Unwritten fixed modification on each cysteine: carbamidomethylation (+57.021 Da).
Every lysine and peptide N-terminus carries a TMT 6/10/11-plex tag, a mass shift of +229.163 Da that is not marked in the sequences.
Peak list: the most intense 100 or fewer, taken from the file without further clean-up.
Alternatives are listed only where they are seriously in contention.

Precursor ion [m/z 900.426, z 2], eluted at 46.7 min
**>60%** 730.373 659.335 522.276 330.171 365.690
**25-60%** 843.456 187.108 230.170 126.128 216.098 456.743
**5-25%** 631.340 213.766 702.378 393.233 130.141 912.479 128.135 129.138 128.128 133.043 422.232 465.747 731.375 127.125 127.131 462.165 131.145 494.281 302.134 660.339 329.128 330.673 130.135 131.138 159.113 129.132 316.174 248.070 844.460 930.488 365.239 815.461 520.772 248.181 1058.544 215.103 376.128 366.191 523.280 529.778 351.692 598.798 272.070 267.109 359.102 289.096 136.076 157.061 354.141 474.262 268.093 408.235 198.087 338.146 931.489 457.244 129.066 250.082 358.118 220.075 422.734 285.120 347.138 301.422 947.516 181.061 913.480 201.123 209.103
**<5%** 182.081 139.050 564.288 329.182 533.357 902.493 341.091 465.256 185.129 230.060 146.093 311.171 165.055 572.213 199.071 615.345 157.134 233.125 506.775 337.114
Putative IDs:
1) YEHALSQCSVDVY, probability 99%
Modifications: only the fixed ones
Formula: C76[13C]4H119N18[15N]O26S
Calculated mass: 1798.8399 Da
Order not shown by the fragments: C8-V12
Peak assignments:
182.08	y1 +Y
393.23	b1 +Y
522.28	b2 +E
659.34	b3 +H
730.37	b4 +A
843.46	b5 +L
930.49	b6 +S
465.75	b6^2+
1058.54	b7 +Q
529.78	b7^2+
912.48	b6-H2O
456.74	b6-H2O^2+
520.77	b7-H2O^2+
365.24	a1
494.28	a2
631.34	a3
702.38	a4
815.46	a5
902.49	a6
157.13	int(AL-CO)
159.11	int(SV-CO)
185.13	int(AL)
187.11	int(SV)
198.09	int(SQ-H2O)
201.12	int(LS)
209.10	int(HA)
215.10	int(VD)
216.10	int(SQ)
220.08	int(CS-CO)
230.06	int(CS-H2O)
248.07	int(CS)
267.11	int(EH)
289.10	int(QC)
302.13	int(SVD)
311.17	int(LSQ-H2O)
329.13	int(CSV-H2O)
329.18	int(LSQ)
338.15	int(EHA)
347.14	int(CSV)
358.12	int(SQC-H2O)
376.13	int(SQC)
462.17	int(CSVD)
133.04	immonium C(cam)
136.08	immonium Y
230.17	intact tag
126.13	tag reporter
127.13	tag reporter
127.13	tag reporter
128.13	tag reporter
128.14	tag reporter
129.13	tag reporter
129.14	tag reporter
130.14	tag reporter
130.14	tag reporter
131.14	tag reporter
131.15	tag reporter
457.24	b6-H2O^2+ isotope
523.28	b2 isotope
660.34	b3 isotope
731.38	b4 isotope
844.46	b5 isotope
913.48	b6-H2O isotope
931.49	b6 isotope

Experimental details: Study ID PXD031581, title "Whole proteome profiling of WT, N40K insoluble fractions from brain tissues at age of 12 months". The sample was taken from Mus musculus. Sample details: run type: fraction series; material: hippocampus; time: 12 months of age; extract: RIPA-insoluble fraction (8 M urea, 2% SDS); tmt mix: wild type and N40K transgenic; fraction: 32. Digestion protease: trypsin. Acquired on Q Exactive HF with HCD.